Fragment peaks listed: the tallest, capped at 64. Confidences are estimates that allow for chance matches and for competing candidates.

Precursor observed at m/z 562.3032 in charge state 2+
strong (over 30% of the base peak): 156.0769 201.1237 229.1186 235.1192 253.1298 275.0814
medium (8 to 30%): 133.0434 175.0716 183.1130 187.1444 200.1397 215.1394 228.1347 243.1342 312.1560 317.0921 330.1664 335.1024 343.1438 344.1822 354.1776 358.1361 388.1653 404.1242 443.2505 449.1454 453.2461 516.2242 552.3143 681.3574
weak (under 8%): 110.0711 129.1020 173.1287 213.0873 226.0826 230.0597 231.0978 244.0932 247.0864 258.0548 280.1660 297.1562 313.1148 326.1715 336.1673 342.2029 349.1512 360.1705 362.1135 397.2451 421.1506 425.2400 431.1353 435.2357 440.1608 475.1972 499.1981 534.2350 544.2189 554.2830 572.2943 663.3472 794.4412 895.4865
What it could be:
* VETLEVVTPH, 0.99
PTMs: none; Molecular formula: C50H82N12O17; Mass error: -0.2 ppm; Bond coverage: 8 of 9; Protein: Probable rRNA-processing protein EBP2 homolog (C18A3.3, Q09958); Termini: one end was not made by the enzyme
Annotation: 156.0769 (y1) | 253.1298 (y2) | 354.1776 (y3) | 453.2461 (y4) | 552.3143 (y5) | 681.3574 (y6) | 794.4412 (y7) | 895.4865 (y8) | 229.1186 (b2) | 330.1664 (b3) | 443.2505 (b4) | 572.2943 (b5) | 235.1192 (y2-H2O) | 336.1673 (y3-H2O) | 435.2357 (y4-H2O) | 663.3472 (y6-H2O) | 312.1560 (b3-H2O) | 425.2400 (b4-H2O) | 554.2830 (b5-H2O) | 201.1237 (a2) | 187.1444 (int. TL-CO) | 213.0873 (int. ET-H2O) | 215.1394 (int. TL) | 231.0978 (int. ET) | 243.1342 (int. LE) | 326.1715 (int. ETL-H2O) | 342.2029 (int. LEV) | 344.1822 (int. ETL) | 397.2451 (int. VVTP) | 110.0711 (immonium H)

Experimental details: The sample under study is from Caenorhabditis elegans. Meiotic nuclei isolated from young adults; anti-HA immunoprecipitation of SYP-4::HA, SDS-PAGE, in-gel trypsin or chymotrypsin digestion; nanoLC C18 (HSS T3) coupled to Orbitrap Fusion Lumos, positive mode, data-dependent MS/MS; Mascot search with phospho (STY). Sample details: strain: syp-4::ha(ie29); gfp::cosa-1(meIs8); genotype: HA-tagged SYP-4, GFP-tagged COSA-1; material: meiotic nuclei from germline; time: young adult (48 hours after L1); medium: peptone-enriched nematode growth medium with E. coli OP50; treatment: bait: anti-HA antibody (SYP-4::HA); extract: anti-HA immunoprecipitation, in-gel digestion. Proteins were cut into peptides with chymotrypsin.